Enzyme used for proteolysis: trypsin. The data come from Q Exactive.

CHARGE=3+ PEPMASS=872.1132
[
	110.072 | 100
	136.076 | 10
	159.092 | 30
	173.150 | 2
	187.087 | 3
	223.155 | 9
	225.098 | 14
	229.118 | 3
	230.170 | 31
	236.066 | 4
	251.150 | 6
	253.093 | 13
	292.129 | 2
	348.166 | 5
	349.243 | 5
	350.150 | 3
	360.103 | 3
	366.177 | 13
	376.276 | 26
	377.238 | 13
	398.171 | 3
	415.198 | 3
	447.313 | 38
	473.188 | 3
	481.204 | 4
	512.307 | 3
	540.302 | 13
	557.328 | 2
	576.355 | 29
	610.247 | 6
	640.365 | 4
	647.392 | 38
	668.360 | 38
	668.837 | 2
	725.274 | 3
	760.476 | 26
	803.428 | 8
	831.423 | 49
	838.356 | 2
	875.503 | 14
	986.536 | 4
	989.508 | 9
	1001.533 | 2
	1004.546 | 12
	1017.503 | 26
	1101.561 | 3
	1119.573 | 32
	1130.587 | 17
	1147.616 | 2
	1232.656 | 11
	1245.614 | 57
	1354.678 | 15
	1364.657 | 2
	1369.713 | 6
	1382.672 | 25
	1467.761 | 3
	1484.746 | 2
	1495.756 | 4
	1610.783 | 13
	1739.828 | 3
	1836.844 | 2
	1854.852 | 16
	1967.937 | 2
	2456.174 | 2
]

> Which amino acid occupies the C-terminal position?
Lysine, symbol K.

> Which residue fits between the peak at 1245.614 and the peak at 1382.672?
The spacing of 137.058 matches histidine (H), whose residue mass is 137.059.

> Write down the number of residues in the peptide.
17 amino acid residues.

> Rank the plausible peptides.
[TMT6plex]-FYQYWLDHIDEDLAEAK[TMT6plex] [confident, 99%]

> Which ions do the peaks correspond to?
y1 376.276
y2 447.313
y3 576.355
y4 647.392
y5 760.476
y6 875.503
y7 1004.546
y8 1119.573
y9 1232.656
y10 1369.713
y11 1484.746
b1 377.238
b2 540.302
b3 668.360
b4 831.423
b5 1017.503
b6 1130.587
b7 1245.614
b8 1382.672
b9 1495.756
b10 1610.783
b11 1739.828
b12 1854.852
b13 1967.937
y7-18 986.536
y8-18 1101.561
b8-18 1364.657
b12-18 1836.844
a1 349.243
a2 512.307
a3 640.365
a4 803.428
a5 989.508
a8 1354.678
a9 1467.761
internal-HI-28 223.155
internal-DH-28 225.098
internal-LD 229.118
internal-HI 251.150
internal-DH 253.093
internal-YQ 292.129
internal-YW 350.150
internal-DED 360.103
internal-LDH 366.177
internal-WLD 415.198
internal-IDED 473.188
internal-DHID 481.204
imm. H 110.072
imm. Y 136.076
imm. W 159.092
cleaved tag 230.170

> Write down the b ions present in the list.
b1, b2, b3, b4, b5, b6, b7, b8, b9, b10, b11, b12 and b13.